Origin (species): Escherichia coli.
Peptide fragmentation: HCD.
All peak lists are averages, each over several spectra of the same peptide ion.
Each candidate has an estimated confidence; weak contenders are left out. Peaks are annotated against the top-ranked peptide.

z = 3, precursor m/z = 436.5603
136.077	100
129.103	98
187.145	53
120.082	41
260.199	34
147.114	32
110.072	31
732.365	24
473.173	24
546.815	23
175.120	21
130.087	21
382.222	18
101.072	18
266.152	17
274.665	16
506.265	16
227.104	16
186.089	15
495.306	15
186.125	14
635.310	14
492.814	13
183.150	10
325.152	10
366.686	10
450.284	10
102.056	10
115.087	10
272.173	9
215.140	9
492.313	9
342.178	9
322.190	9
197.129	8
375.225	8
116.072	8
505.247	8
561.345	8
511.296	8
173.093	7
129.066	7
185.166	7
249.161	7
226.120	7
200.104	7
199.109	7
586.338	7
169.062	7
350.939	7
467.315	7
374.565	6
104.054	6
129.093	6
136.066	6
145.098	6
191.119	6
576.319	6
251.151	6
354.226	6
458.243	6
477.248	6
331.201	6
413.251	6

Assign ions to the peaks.
147.114 [y1], 260.199 [y2], 375.225 [y3], 506.265 [y4], 635.310 [y5], 732.365 [y6], 366.686 [y6 2+], 413.251 [b4], 576.319 [b5], 129.103 [y1-H2O], 130.087 [y1-NH3], 473.173 [internal PEMD], 477.248 [internal KGQY], 101.072 [immonium Q], 102.056 [immonium E], 104.054 [immonium M], 136.077 [immonium Y]

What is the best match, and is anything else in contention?
VKGQYPEMDIK, 99%

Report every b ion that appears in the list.
b4 and b5.

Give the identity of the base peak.
The ion at m/z 136.077 is immonium Y, corresponding to the immonium ion of tyrosine.

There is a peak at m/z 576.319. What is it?
For m/z 576.319, the assignment is b5: the first 5 residues (VKGQY), charge 1+.